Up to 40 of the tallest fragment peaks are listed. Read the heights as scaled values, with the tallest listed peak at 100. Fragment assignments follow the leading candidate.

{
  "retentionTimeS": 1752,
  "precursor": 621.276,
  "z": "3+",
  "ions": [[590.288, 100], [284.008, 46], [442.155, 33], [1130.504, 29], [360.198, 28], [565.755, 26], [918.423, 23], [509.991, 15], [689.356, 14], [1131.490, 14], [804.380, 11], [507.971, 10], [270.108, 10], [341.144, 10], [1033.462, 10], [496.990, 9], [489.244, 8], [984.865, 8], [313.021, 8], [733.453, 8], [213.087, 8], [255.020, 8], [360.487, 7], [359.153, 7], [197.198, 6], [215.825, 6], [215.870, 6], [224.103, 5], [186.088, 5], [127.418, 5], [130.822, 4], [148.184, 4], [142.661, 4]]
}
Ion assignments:
y3 +GQR 360.198
y4 +E 489.244
y5 +T 590.288
y6 +V 689.356
y7 +D 804.380
y8 +N 918.423
y9 +D 1033.462
y10 +P 1130.504
y10^2 565.755
b4 359.153
b3-18 270.108
b4-18 341.144
GQ internal 186.088
PD internal 213.087
PDND internal 442.155
Best candidate: ESAASTGQPDNDVTEGQR
Chance of being right: 99%
Molecular formula: C72H116N24O34
Calculated mass: 1860.8086 Da
Cleavages seen: 9 of 17
Protein: RNA cytosine C(5)-methyltransferase NSUN2 (NSUN2, Q08J23)
Stretches of unproven order: E1-A4, S5-Q8, G16-R18

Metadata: The sample was taken from Homo sapiens. Spectra were acquired by HCD fragmentation.